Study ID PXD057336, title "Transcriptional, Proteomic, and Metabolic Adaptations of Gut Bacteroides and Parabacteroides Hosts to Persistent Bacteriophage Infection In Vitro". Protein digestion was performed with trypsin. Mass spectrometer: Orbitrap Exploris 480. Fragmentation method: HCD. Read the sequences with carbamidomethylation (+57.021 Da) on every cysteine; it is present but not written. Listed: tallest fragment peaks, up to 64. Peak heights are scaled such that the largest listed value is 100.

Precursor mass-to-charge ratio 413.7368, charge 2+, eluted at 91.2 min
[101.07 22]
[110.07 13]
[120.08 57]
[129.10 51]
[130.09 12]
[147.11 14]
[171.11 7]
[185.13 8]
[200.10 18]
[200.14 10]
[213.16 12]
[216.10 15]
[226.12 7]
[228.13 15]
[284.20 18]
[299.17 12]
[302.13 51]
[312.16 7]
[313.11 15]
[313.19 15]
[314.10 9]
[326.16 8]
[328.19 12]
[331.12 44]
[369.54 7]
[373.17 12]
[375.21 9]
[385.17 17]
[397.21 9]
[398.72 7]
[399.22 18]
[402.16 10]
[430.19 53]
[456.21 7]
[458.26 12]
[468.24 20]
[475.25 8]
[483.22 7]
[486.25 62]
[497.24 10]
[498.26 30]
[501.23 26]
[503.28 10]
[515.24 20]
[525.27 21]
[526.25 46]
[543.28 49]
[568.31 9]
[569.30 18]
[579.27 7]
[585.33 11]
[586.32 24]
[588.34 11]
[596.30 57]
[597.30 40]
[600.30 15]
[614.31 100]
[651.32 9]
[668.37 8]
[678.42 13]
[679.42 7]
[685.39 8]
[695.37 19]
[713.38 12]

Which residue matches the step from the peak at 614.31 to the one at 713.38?
Gap 99.07: valine (V), residue mass 99.07.

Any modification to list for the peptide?
The answer is no.

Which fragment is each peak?
614.31 [y5]; 129.10 [y1-H2O]; 543.28 [y4]; 526.25 [y4-NH3]; 101.07 [Imm-Q]; 284.20 [b3]; 147.11 [y1]; 110.07 [Imm-H]; 213.16 [b2]; 130.09 [y1-NH3]; 299.17 [int. VAQ]; 713.38 [y6]

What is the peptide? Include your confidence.
LVAQMHK
Certainty: 0.90
Runners-up: nothing close

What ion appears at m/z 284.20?
m/z 284.20, ion b3, the first 3 residues (LVA), charge 1+.

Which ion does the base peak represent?
The ion y5 accounts for m/z 614.31: the last 5 residues (AQMHK), charge 1+.